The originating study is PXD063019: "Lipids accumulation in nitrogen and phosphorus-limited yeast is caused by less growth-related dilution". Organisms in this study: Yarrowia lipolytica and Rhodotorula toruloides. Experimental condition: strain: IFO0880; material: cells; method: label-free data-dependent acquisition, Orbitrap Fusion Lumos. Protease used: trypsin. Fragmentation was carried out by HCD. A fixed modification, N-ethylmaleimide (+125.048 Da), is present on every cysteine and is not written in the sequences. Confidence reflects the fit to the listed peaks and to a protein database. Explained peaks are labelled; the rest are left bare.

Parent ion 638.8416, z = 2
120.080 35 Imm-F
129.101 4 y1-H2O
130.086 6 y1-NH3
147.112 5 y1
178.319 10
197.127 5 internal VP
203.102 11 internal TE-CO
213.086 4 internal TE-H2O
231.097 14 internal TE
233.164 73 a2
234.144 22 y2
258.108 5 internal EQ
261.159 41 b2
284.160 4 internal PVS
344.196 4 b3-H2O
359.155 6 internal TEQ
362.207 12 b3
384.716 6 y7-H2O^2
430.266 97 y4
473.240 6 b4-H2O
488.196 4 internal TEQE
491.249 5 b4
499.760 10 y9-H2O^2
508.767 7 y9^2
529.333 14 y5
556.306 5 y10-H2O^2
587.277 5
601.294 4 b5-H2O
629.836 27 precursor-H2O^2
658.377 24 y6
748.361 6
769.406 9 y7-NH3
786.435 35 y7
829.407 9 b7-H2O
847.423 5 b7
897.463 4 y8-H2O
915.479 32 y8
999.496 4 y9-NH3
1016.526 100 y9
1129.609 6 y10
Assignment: FLTEQEVPVSK
P(correct): 0.99
PTMs: none; Precursor mass error: -1.9 ppm; Explained intensity: 97%; Bond coverage: 9 of 10; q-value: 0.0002; Neutral mass: 1275.669 Da; Stretches of unproven order: P8-V9